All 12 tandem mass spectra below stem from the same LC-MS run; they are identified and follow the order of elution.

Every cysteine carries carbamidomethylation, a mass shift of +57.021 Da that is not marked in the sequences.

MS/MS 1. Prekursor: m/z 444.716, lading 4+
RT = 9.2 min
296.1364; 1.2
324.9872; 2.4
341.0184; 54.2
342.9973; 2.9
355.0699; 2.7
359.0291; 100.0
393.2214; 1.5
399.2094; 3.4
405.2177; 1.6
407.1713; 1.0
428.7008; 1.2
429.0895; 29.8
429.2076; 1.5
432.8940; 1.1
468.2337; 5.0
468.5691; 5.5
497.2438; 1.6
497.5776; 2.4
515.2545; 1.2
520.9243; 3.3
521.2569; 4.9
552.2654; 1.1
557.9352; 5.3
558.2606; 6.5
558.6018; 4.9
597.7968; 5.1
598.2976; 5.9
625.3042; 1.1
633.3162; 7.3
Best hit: SQASHAGSQVESERFR, strong, 90%
Theoretical neutral mass: 1774.8347 Da
Bonds covered: 5 of 15
Organism: Myxococcus xanthus
Order not fixed by the main ion series: S1-Q2, G7-R16
Fragment annotation: {"y12+++": 468.2337, "y12+++ M+1": 468.5691, "y13+++": 497.2438, "y13+++ M+1": 497.5776, "y14+++": 520.9243, "y14+++ M+1": 521.2569, "y10++": 597.7968, "y10++ M+1": 598.2976, "y11++": 633.3162}

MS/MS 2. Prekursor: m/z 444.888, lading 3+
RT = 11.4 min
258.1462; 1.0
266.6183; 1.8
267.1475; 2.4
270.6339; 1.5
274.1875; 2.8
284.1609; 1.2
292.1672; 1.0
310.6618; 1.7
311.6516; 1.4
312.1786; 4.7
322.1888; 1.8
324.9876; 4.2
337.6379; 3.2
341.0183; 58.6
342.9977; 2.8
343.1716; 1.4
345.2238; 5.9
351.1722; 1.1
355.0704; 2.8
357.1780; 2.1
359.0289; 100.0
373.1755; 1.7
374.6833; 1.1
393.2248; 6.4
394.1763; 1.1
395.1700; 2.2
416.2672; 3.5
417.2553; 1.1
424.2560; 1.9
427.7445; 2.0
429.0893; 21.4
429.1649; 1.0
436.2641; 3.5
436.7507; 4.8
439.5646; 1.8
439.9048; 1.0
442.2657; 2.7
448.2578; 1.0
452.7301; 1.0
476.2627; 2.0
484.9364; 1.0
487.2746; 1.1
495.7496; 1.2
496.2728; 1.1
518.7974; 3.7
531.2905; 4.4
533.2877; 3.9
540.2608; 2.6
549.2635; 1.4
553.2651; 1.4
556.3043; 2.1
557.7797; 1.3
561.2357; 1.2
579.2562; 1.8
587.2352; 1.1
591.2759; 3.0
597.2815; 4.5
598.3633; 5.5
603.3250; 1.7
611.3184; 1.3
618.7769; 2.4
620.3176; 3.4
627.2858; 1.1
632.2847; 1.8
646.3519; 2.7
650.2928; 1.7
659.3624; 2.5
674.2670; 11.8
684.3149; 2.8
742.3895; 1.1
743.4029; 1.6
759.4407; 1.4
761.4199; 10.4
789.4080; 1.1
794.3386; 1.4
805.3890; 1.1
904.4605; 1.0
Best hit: AFKEDPNDAAVR, strong, 90%
Theoretical neutral mass: 1331.6470 Da
Bonds covered: 6 of 11
Organism: Myxococcus xanthus
Order not fixed by the main ion series: A1-F2, K3-D5, P6-N7, V11-R12
Fragment annotation: {"y2": 274.1875, "y3": 345.2238, "y4": 416.2672, "y5": 531.2905, "y10-NH3++": 549.2635, "y10++": 557.7797, "b5": 591.2759, "y7": 742.3895}
Likely interfering peptide: AEHGPSASGM(+15.99)AFR (3+), giving y2 322.1888, y3 393.2248, b4 395.1700, y4 540.2608, b6 579.2562, y5 597.2815, b7 650.2928, y6 684.3149

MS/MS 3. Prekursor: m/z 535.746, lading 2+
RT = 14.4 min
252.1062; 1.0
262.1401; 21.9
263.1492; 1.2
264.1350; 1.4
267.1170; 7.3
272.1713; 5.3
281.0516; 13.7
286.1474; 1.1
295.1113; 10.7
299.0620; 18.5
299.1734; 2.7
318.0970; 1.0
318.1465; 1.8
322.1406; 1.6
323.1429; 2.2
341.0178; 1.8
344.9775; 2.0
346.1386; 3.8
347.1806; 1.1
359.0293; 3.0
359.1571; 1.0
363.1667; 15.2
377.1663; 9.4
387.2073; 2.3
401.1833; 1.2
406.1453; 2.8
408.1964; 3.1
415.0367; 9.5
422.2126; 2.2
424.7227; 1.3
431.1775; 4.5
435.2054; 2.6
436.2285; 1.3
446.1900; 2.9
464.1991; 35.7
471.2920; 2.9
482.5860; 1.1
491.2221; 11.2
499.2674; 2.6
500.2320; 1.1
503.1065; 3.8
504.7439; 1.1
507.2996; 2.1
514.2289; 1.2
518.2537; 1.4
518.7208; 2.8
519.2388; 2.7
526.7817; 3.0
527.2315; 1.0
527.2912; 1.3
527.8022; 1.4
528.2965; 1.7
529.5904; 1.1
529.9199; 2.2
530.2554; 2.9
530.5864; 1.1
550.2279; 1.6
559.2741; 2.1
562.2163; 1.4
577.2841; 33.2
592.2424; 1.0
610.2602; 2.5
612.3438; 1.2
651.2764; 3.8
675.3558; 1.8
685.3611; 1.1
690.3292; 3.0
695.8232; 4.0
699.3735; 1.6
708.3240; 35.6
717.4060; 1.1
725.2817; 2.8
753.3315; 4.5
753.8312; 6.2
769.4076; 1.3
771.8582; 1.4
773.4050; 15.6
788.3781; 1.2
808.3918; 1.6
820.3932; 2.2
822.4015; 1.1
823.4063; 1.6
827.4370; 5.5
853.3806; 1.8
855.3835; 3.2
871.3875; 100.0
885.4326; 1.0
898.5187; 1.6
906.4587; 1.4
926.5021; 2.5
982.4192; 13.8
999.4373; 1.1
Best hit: AQYMISDDK, very strong, 99%
Theoretical neutral mass: 1069.4750 Da
Bonds covered: 7 of 8
Organism: Myxococcus xanthus
Order not fixed by the main ion series: D8-K9
Fragment annotation: {"y2": 262.1401, "internal YM-CO": 267.1170, "internal YM": 295.1113, "b3-NH3": 346.1386, "y3-H2O": 359.1571, "b3": 363.1667, "y3": 377.1663, "internal YMI": 408.1964, "internal ISDD": 431.1775, "y4-H2O": 446.1900, "y4": 464.1991, "y8-H2O++": 491.2221, "y8++": 500.2320, "prec-NH3++": 527.2315, "y5-H2O": 559.2741, "y5": 577.2841, "y6": 708.3240, "y7-H2O": 853.3806, "y7": 871.3875, "y8-NH3": 982.4192, "y8": 999.4373}

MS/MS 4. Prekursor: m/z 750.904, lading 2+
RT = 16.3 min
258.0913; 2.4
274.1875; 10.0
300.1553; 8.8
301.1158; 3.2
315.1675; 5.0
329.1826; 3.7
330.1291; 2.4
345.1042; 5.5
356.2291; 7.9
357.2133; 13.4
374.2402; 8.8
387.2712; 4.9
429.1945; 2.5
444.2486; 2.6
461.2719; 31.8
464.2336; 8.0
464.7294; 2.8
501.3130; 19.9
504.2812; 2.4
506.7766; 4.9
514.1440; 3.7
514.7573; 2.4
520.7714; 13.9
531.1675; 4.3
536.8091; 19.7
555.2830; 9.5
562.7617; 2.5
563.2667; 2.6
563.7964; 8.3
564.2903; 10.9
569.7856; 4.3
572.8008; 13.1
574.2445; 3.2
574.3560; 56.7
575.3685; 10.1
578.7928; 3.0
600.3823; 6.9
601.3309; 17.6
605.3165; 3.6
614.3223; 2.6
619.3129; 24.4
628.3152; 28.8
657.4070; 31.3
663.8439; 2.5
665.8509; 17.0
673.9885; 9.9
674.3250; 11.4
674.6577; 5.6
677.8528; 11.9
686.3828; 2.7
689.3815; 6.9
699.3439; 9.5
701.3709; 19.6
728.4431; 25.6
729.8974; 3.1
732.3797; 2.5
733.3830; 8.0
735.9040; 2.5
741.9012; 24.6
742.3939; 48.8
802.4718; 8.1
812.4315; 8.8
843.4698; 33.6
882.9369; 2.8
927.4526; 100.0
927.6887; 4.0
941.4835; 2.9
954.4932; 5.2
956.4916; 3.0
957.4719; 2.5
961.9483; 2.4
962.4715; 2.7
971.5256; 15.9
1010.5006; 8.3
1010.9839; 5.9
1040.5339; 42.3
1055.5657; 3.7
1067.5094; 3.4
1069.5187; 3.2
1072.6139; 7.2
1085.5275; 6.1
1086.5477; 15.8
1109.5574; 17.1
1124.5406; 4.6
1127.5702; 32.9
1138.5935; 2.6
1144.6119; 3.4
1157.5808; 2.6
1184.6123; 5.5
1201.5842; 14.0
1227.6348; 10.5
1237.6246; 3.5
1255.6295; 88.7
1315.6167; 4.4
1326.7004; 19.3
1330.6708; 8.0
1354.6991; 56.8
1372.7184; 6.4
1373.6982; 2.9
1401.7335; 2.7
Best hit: VAEENRLDISQVK, very strong, 99%
Theoretical neutral mass: 1499.7944 Da
Bonds covered: 11 of 12
Organism: Myxococcus xanthus
Order not fixed by the main ion series: N5-R6
Fragment annotation: {"b3": 300.1553, "internal SQV": 315.1675, "internal ISQ": 329.1826, "internal AEE": 330.1291, "y3-H2O": 356.2291, "y3-NH3": 357.2133, "y3": 374.2402, "b4": 429.1945, "y4-NH3": 444.2486, "y4": 461.2719, "b8++": 464.2336, "b9++": 520.7714, "y9++": 536.8091, "b10-H2O++": 555.2830, "b10++": 564.2903, "y5": 574.3560, "y10++": 601.3309, "b11-H2O++": 619.3129, "b11++": 628.3152, "y11++": 665.8509, "b12++": 677.8528, "y6": 689.3815, "b6": 699.3439, "y12++": 701.3709, "prec-H2O++": 741.9012, "prec-NH3++": 742.3939, "y7": 802.4718, "b7": 812.4315, "b8": 927.4526, "b9": 1040.5339, "y9": 1072.6139, "b10-H2O": 1109.5574, "b10": 1127.5702, "a11": 1227.6348, "b11-H2O": 1237.6246, "b11": 1255.6295, "a12": 1326.7004, "b12": 1354.6991, "y12": 1401.7335}

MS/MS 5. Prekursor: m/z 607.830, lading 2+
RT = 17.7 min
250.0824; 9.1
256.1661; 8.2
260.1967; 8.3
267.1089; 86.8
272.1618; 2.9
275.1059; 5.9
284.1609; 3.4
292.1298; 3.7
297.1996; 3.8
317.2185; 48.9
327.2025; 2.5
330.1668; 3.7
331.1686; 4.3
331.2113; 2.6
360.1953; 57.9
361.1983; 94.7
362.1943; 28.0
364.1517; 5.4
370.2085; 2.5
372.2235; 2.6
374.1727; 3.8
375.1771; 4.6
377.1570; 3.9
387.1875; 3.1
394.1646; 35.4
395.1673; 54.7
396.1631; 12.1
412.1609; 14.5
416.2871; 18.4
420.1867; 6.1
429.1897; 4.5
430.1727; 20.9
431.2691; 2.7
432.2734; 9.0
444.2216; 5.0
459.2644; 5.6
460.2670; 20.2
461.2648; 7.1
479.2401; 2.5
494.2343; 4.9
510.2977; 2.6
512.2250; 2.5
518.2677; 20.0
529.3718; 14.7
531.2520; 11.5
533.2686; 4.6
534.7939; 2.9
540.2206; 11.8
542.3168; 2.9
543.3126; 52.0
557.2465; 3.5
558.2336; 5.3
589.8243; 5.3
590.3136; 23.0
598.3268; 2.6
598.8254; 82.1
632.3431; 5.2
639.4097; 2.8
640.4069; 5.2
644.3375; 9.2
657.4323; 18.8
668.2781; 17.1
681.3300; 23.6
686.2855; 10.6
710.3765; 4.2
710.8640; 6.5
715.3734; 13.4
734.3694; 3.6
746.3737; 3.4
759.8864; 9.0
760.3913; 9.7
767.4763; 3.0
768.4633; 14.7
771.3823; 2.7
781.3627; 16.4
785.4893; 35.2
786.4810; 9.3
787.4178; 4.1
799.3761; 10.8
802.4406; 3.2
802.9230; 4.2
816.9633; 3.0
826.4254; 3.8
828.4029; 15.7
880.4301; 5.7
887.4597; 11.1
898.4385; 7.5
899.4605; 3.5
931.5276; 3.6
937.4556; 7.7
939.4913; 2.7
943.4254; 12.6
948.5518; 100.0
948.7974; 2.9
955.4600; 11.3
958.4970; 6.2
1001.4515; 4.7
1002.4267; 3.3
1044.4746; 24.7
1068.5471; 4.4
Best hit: EHYQQLVGLK, very strong, 99%
Theoretical neutral mass: 1213.6455 Da
Bonds covered: 9 of 9
Organism: Myxococcus xanthus
Order not fixed by the main ion series: none
Fragment annotation: {"y2": 260.1967, "b2": 267.1089, "internal YQ": 292.1298, "y3": 317.2185, "internal QQL": 370.2085, "b3-H2O": 412.1609, "y4": 416.2871, "internal YQQ": 420.1867, "internal HYQ": 429.1897, "b3": 430.1727, "y5": 529.3718, "internal YQQL": 533.2686, "y9-NH3++": 534.7939, "b4-H2O": 540.2206, "y9++": 543.3126, "internal HYQQ": 557.2465, "b4": 558.2336, "prec-H2O++": 598.8254, "y6-NH3": 640.4069, "y6": 657.4323, "b5-H2O": 668.2781, "b5": 686.2855, "y7-NH3": 768.4633, "a6": 771.3823, "b6-H2O": 781.3627, "y7": 785.4893, "b6": 799.3761, "b7-H2O": 880.4301, "b7": 898.4385, "y8-NH3": 931.5276, "b8-H2O": 937.4556, "y8": 948.5518, "b8": 955.4600, "b9": 1068.5471}

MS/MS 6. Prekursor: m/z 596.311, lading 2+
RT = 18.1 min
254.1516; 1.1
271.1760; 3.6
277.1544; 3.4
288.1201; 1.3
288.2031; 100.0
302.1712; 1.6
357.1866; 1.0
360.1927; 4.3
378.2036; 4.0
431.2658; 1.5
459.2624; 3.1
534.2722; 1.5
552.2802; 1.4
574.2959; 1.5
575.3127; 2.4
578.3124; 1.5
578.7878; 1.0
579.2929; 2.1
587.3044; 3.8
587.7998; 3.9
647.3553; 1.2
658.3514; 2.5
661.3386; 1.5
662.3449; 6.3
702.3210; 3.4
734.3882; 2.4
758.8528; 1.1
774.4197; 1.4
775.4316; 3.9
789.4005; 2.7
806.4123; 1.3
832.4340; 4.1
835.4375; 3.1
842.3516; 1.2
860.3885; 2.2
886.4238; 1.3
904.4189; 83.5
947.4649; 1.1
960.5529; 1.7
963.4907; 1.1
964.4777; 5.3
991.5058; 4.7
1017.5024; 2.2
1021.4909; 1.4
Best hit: ARETSLMDLR, very strong, 99%
Theoretical neutral mass: 1190.6078 Da
Bonds covered: 8 of 9
Organism: Myxococcus xanthus
Order not fixed by the main ion series: A1-R2
Fragment annotation: {"y2-NH3": 271.1760, "y2": 288.2031, "internal TSL": 302.1712, "b3": 357.1866, "y4": 534.2722, "y9-NH3++": 552.2802, "prec-H2O++": 587.3044, "prec-NH3++": 587.7998, "y5": 647.3553, "b6": 658.3514, "y6": 734.3882, "b7": 789.4005, "y7": 835.4375, "b8": 904.4189, "y8": 964.4777, "b9": 1017.5024}

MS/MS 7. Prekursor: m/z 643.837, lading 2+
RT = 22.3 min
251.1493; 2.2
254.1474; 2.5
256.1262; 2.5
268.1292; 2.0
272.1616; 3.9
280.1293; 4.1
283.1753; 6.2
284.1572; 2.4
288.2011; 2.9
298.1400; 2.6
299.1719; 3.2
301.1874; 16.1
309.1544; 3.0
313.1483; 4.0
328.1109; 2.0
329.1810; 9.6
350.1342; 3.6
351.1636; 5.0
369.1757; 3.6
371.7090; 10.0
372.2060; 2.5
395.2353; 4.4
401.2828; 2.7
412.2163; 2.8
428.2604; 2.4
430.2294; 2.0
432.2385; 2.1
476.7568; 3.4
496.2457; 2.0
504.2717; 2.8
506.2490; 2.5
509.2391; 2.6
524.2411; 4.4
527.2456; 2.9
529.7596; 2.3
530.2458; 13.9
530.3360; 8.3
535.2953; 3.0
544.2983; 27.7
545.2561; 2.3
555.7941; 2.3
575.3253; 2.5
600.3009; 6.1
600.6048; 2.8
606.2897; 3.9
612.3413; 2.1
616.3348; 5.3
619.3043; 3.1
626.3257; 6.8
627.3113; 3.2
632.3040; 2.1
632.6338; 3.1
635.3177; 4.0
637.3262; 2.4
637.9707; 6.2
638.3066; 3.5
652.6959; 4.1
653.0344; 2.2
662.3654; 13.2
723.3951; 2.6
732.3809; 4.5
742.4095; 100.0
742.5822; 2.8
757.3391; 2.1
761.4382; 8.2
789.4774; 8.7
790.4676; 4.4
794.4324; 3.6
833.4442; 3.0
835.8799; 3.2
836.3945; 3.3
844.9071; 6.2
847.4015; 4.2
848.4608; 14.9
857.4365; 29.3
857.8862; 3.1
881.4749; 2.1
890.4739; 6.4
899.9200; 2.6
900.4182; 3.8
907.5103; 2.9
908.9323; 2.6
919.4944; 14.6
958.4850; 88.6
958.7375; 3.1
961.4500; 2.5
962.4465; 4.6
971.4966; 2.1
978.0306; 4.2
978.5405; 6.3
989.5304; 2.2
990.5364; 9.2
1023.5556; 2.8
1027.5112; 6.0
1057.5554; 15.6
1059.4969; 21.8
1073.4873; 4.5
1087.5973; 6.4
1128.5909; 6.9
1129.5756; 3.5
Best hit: GTAVTDPDELIR, strong, 90%
Theoretical neutral mass: 1285.6514 Da
Bonds covered: 8 of 11
Organism: Myxococcus xanthus
Order not fixed by the main ion series: G1-T2, P7-D8, I11-R12
Fragment annotation: {"internal TAV": 272.1616, "y2": 288.2011, "a4": 301.1874, "b4": 329.1810, "y6++": 371.7090, "y3": 401.2828, "b5-H2O": 412.2163, "b5": 430.2294, "b6-H2O": 527.2456, "b6": 545.2561, "y10-H2O++": 555.7941, "prec-NH3++": 635.3177, "y6": 742.4095, "b8": 757.3391, "y7": 857.4365, "y8": 958.4850, "y9": 1057.5554, "y10": 1128.5909}

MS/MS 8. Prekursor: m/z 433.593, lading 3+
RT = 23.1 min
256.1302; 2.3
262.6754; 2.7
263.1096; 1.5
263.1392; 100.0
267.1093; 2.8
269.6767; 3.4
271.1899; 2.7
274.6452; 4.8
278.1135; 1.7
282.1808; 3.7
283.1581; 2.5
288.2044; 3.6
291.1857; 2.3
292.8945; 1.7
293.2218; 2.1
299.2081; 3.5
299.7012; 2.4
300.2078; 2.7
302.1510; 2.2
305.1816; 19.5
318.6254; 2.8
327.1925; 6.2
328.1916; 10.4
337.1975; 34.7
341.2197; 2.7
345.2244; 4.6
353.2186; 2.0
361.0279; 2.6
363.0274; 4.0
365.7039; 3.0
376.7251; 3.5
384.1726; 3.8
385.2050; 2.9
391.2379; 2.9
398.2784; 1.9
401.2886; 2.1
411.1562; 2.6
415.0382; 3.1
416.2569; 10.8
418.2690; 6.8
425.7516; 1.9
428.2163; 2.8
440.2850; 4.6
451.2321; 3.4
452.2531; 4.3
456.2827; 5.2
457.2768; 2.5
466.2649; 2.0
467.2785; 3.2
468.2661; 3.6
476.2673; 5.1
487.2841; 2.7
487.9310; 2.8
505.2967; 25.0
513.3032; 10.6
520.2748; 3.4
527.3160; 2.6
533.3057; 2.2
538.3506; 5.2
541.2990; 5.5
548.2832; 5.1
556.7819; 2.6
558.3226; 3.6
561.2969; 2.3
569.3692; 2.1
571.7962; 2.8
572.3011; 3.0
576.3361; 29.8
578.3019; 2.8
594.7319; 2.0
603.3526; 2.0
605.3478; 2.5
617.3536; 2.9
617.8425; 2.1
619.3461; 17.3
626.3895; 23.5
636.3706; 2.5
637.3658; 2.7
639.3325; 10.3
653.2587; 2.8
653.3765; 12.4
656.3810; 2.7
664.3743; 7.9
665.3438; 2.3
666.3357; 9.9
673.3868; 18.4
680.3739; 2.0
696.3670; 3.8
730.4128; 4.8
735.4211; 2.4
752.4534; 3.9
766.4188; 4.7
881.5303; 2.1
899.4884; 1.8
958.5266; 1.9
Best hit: LKVDLGPASLTGK, very strong, 99%
Theoretical neutral mass: 1297.7606 Da
Bonds covered: 8 of 12
Organism: Myxococcus xanthus
Order not fixed by the main ion series: L1-V3, T11-K13
Fragment annotation: {"internal PAS": 256.1302, "y3": 305.1816, "y7-H2O++": 328.1916, "y7++": 337.1975, "b7-H2O++": 353.2186, "y8++": 365.7039, "y4": 418.2690, "b4": 456.2827, "y5-H2O": 487.2841, "y5": 505.2967, "y6-H2O": 558.3226, "b5": 569.3692, "y6": 576.3361, "b6": 626.3895, "y7": 673.3868, "y8": 730.4128, "y10": 958.5266}

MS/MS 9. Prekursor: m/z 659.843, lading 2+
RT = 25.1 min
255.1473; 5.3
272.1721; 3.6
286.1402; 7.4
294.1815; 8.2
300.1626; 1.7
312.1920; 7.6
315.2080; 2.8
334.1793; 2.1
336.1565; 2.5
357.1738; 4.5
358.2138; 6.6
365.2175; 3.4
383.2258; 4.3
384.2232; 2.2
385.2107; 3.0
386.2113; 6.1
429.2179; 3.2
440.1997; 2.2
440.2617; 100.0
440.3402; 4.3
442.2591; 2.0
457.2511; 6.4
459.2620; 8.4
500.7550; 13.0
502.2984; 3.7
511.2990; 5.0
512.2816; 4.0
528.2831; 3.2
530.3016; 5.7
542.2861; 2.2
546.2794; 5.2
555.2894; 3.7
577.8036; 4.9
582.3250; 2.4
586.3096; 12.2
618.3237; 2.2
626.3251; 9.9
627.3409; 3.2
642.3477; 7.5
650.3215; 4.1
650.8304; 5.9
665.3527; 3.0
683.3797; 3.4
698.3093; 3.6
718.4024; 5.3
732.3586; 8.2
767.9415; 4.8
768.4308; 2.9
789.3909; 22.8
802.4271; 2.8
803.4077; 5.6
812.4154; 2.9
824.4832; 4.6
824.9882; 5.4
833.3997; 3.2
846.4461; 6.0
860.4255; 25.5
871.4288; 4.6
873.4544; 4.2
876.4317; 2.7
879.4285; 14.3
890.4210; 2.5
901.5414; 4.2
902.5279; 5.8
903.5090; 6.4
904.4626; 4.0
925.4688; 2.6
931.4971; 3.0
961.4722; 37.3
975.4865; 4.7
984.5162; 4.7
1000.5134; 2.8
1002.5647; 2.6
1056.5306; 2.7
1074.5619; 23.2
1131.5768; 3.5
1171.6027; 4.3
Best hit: FPLTAYADPAPR, very strong, 99%
Theoretical neutral mass: 1317.6717 Da
Bonds covered: 9 of 11
Organism: Myxococcus xanthus
Order not fixed by the main ion series: P9-A10, P11-R12
Fragment annotation: {"y2-NH3": 255.1473, "y2": 272.1721, "internal PLT-H2O": 294.1815, "internal PLT": 312.1920, "internal TAY": 336.1565, "b3": 358.2138, "y4": 440.2617, "b4": 459.2620, "b5-H2O": 512.2816, "b5": 530.3016, "y5": 555.2894, "y11-NH3++": 577.8036, "y11++": 586.3096, "y6": 626.3251, "prec-H2O++": 650.8304, "y7": 789.3909, "y8": 860.4255, "b8": 879.4285, "y9": 961.4722, "y10": 1074.5619, "y11": 1171.6027}

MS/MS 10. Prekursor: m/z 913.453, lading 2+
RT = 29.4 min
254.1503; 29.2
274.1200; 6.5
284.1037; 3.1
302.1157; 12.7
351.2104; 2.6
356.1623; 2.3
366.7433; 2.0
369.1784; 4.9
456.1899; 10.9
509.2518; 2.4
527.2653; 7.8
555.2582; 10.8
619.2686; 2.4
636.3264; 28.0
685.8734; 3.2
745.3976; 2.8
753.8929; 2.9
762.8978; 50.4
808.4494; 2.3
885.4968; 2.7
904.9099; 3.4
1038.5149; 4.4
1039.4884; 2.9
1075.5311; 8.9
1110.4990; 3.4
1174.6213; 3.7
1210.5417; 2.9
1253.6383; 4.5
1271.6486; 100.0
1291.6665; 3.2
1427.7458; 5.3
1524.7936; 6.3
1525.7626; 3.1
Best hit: DWPGVPVGNEEGELISK, strong, 90%
Theoretical neutral mass: 1824.8894 Da
Bonds covered: 5 of 16
Organism: Myxococcus xanthus
Order not fixed by the main ion series: D1-W2, P6-V7, G8-K17
Fragment annotation: {"internal PGV": 254.1503, "a2": 274.1200, "b2-H2O": 284.1037, "b2": 302.1157, "b4": 456.1899, "a5": 527.2653, "b5": 555.2582, "y12++": 636.3264, "y13++": 685.8734, "y15-H2O++": 753.8929, "y15++": 762.8978, "y10": 1075.5311, "y12-H2O": 1253.6383, "y12": 1271.6486, "y14": 1427.7458, "y15": 1524.7936}

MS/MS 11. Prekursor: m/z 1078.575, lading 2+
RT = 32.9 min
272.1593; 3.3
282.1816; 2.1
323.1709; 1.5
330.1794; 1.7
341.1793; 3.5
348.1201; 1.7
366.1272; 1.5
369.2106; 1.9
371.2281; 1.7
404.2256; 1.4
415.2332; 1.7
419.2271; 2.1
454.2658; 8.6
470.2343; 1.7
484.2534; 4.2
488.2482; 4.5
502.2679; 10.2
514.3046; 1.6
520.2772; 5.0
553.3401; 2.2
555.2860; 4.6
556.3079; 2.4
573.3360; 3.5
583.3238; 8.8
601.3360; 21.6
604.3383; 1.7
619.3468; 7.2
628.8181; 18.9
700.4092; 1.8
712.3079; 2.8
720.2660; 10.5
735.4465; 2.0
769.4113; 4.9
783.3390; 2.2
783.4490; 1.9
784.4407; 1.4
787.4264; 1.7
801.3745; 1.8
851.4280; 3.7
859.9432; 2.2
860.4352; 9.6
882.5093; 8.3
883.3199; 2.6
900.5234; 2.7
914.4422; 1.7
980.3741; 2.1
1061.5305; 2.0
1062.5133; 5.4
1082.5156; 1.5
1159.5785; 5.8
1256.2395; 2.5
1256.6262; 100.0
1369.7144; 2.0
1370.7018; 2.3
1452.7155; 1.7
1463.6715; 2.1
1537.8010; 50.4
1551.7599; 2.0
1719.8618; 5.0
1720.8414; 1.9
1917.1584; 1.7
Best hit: SAIFTVPALPPPPPSEPGPER, strong, 90%
Theoretical neutral mass: 2155.1314 Da
Bonds covered: 9 of 20
Organism: Myxococcus xanthus
Order not fixed by the main ion series: S1-I3, P7-A8, P12-E16, P17-R21
Fragment annotation: {"b3": 272.1593, "internal PAL": 282.1816, "internal TVPA": 369.2106, "b4": 419.2271, "b5-H2O": 502.2679, "b5": 520.2772, "y5": 555.2860, "internal PALPPP": 573.3360, "b6-H2O": 601.3360, "b6": 619.3468, "y12++": 628.8181, "y15++": 769.4113, "b8": 787.4264, "b9-H2O": 882.5093, "b9": 900.5234, "y10": 1062.5133, "y11": 1159.5785, "y12": 1256.6262, "y13": 1369.7144, "y15": 1537.8010}

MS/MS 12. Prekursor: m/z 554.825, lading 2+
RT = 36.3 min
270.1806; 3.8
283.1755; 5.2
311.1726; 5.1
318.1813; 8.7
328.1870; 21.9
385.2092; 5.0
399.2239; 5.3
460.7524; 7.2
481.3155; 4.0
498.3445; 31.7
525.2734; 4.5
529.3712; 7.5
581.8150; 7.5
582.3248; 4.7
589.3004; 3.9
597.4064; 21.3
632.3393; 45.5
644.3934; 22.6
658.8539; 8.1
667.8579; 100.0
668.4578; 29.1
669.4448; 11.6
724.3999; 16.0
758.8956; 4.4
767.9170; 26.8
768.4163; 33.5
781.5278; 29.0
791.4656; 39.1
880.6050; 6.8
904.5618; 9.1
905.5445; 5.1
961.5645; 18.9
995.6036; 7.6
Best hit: FGLFDGVLIK, very strong, 99%
Theoretical neutral mass: 1107.6328 Da
Bonds covered: 5 of 9
Organism: Myxococcus xanthus
Order not fixed by the main ion series: G6-K10
Fragment annotation: {"b3": 318.1813, "y5": 529.3712, "y6": 644.3934, "y7": 791.4656, "y8": 904.5618, "y9": 961.5645}

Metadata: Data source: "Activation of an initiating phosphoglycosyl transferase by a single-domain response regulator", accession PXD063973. The sample analysed here came from Myxococcus xanthus DK 1622. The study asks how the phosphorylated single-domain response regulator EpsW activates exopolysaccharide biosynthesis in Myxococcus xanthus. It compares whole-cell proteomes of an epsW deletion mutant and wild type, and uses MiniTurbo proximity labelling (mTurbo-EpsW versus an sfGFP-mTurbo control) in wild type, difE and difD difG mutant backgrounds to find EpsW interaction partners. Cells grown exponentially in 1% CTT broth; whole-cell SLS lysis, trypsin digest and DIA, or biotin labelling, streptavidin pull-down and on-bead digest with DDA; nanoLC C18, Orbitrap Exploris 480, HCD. Experimental condition: strain: DK1622 background; material: cells. Proteins were digested with trypsin. Instrument used: Orbitrap Exploris 480. Fragmentation used: HCD.